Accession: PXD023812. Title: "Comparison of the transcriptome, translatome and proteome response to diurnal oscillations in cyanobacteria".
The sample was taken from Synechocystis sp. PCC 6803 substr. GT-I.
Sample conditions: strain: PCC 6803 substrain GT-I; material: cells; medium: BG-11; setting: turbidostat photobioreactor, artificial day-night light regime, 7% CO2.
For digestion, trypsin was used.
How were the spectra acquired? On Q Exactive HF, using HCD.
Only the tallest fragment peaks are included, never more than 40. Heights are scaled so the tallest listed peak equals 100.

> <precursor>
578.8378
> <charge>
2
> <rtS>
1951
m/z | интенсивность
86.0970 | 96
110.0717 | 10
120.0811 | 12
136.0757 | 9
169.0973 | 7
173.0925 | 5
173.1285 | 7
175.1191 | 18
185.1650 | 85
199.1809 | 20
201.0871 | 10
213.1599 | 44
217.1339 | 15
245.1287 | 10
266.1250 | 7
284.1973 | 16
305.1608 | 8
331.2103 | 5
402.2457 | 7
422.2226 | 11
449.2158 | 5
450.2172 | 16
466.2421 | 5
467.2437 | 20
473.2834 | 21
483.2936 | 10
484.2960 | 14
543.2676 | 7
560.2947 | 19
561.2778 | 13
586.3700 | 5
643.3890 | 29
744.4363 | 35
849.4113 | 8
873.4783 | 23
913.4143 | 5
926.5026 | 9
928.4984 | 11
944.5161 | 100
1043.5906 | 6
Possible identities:
1) IVAETGIAAGVR (confident)
Calculated mass: 1155.6612 Da; Precursor error: -0.1 ppm; Matched intensity: 67%; Cleavages seen: 10 of 11; Species: Synechocystis sp.
Fragment matches:
944.5161,y10
86.0970,immonium L/I
185.1650,a2
213.1599,b2
744.4363,y8
643.3890,y7
873.4783,y9
473.2834,y5
175.1191,y1
284.1973,b3
201.0871,internal-AE
926.5026,y10-H2O
402.2457,y4
1043.5906,y11
173.0925,internal-AE-CO
586.3700,y6
331.2103,y3